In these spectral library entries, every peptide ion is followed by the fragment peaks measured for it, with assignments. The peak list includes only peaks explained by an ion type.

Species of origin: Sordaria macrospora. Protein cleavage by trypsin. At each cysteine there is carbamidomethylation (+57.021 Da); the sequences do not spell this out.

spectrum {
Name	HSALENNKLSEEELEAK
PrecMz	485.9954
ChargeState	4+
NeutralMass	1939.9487
m/z 147.113 intensity 34 id y(1)
m/z 199.072 intensity 7 id int SE-18
m/z 200.140 intensity 11 id y(2)-18
m/z 201.123 intensity 5 id y(2)-17
m/z 215.139 intensity 12 id int LE-28
m/z 217.082 intensity 7 id int SE
m/z 218.150 intensity 100 id y(2)
m/z 225.099 intensity 60 id b(2)
m/z 225.123 intensity 12 id int LE-18
m/z 230.642 intensity 7 id y(4)^2
m/z 241.082 intensity 21 id int EE-18
m/z 243.133 intensity 27 id int LE
m/z 259.093 intensity 11 id int EE
m/z 278.125 intensity 14 id b(3)-18
m/z 296.135 intensity 72 id b(3)
m/z 329.182 intensity 61 id y(3)-18
m/z 347.193 intensity 42 id y(3)
m/z 354.166 intensity 14 id int EEL-18
m/z 372.175 intensity 6 id int EEL
m/z 381.225 intensity 18 id a(4)
m/z 391.209 intensity 5 id b(4)-18
m/z 409.219 intensity 99 id b(4)
m/z 460.277 intensity 82 id y(4)
m/z 504.265 intensity 6 id b(9)^2
m/z 520.250 intensity 4 id b(5)-18
m/z 538.263 intensity 47 id b(5)
m/z 538.772 intensity 5 id b(10)-18^2
m/z 547.782 intensity 5 id b(10)^2
m/z 571.309 intensity 26 id y(5)-18
m/z 589.321 intensity 68 id y(5)
m/z 652.304 intensity 12 id b(6)
m/z 700.349 intensity 23 id y(6)-18
m/z 718.366 intensity 37 id y(6)
m/z 766.346 intensity 35 id b(7)
m/z 877.417 intensity 5 id b(8)-17
m/z 916.423 intensity 10 id y(8)-18
m/z 934.432 intensity 18 id y(8)
m/z 989.515 intensity 7 id b(9)-18
m/z 1047.526 intensity 8 id y(9)
}
Chance of being right: 99%